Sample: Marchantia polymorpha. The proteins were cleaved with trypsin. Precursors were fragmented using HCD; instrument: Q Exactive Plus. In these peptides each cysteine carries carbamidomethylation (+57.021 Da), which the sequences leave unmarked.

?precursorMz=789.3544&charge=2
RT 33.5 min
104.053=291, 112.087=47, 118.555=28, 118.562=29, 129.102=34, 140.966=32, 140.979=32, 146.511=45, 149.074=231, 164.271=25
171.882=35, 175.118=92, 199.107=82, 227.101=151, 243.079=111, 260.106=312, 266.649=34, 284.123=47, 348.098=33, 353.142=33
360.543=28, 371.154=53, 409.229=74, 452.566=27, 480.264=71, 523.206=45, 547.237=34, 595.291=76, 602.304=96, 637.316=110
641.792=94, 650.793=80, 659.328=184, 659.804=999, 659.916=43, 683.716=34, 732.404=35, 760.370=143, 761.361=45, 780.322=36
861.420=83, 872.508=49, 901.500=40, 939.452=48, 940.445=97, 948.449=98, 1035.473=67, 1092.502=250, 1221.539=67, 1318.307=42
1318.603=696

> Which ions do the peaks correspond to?
175.118 -> y1, 602.304 -> y5, 659.328 -> y6, 760.370 -> y7, 861.420 -> y8, 948.449 -> y9, 1035.473 -> y10, 1092.502 -> y11, 1221.539 -> y12, 1318.603 -> y13, 659.804 -> y13^2+, 260.106 -> b2, 650.793 -> y13-18^2+, 243.079 -> b2-17, 199.107 -> internal PE-28, 227.101 -> internal PE, 284.123 -> internal PEG, 371.154 -> internal PEGS, 104.053 -> imm M, 112.087 -> imm R-17

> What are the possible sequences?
{"MQPEGSSTTGPACVR": 0.99}